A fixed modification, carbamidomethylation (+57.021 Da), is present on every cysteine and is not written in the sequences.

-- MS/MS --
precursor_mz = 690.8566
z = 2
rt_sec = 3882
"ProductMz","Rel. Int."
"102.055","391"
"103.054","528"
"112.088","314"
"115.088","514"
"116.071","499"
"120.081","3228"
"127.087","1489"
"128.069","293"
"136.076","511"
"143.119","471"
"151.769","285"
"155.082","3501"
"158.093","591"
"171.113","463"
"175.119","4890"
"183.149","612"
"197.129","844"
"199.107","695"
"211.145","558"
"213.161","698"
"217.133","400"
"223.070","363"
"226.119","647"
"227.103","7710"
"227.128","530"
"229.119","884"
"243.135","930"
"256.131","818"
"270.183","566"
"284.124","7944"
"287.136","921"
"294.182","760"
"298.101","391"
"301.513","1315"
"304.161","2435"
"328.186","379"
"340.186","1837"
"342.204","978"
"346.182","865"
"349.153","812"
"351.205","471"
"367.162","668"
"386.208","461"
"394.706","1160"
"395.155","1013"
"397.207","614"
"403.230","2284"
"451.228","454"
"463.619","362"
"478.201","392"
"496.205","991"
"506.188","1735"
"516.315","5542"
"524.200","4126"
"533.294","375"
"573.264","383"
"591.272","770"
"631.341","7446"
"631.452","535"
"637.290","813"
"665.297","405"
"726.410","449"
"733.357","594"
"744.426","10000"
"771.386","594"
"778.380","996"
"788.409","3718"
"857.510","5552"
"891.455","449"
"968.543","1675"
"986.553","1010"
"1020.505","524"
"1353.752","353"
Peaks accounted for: y1 at 175.119, y2 at 304.161, y3 at 403.230, y4 at 516.315, y5 at 631.341, y6 at 744.426, y7 at 857.510, y8 at 986.553, b3 at 298.101, b4 at 395.155, b5 at 524.200, b6 at 637.290, y1-NH3 at 158.093, y2-NH3 at 287.136, y3-NH3 at 386.208, y6-H2O at 726.410, y8-H2O at 968.543, b2-H2O at 223.070, b5-H2O at 506.188, a4 at 367.162, a5 at 496.205, GP-CO internal at 127.087, GP internal at 155.082, PE-CO internal at 199.107, LV internal at 213.161, PE internal at 227.103, LD internal at 229.119, EL internal at 243.135, EGP internal at 284.124, DLV internal at 328.186, PEL internal at 340.186, LLD internal at 342.204, GPEL internal at 397.207, Imm-E at 102.055, Imm-R-NH3 at 112.088
Matches:
1) [Gln->pyro-Glu]-QEGPELLDLVER - very strong, 99%
Modified residues: cyclisation to pyroglutamate on the N-terminus
Molecular formula: C60H97N15O22
Calculated mass: 1379.6933 Da
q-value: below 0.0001
Neutral mass: 1379.699 Da
Order not shown by the fragments: Q1-G3

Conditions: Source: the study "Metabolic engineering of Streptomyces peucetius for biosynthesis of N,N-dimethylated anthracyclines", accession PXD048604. The origin of the sample is Streptomyces peucetius subsp. caesius. Cleaved with trypsin. Measured on Q Exactive HF (HCD).